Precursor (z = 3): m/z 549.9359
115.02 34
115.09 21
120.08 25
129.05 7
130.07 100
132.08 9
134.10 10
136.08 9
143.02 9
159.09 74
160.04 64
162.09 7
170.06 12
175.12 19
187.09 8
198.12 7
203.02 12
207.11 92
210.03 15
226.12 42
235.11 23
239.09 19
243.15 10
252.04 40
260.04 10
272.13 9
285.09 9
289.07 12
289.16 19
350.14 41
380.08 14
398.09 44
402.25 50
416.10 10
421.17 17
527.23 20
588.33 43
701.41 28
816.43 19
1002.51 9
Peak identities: 175.12 [y1]; 289.16 [y2]; 402.25 [y3]; 588.33 [y4]; 701.41 [y5]; 816.43 [y6]; 1002.51 [y7]; 235.11 [b2]; 350.14 [b3]; 421.17 [b4]; 272.13 [y2-NH3]; 207.11 [a2]; 198.12 [internal PQ-CO]; 226.12 [internal PQ]; 527.23 [internal PQWD]; 120.08 [imm. F]; 159.09 [imm. W]
Best hit: SFDAPQWDLWLNR [99%]
PTMs: none; Formula: C77H106N20O21; Precursor mass error: +1.0 ppm; Matched intensity: 53%; Bonds covered: 10 of 12; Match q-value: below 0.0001; From protein: Chromosome passenger complex (CPC) protein INCENP N terminal (LtaPh_3539500, A0A640KUY9); Taxon: Leishmania tarentolae; Order not fixed by the main ion series: S1-F2, P5-Q6

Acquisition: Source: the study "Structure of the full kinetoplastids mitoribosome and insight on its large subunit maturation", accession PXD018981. Species in the dataset: Leishmania tarentolae and Trypanosoma cruzi cruzi. The enzyme used for digestion was trypsin. Spectra from Q Exactive.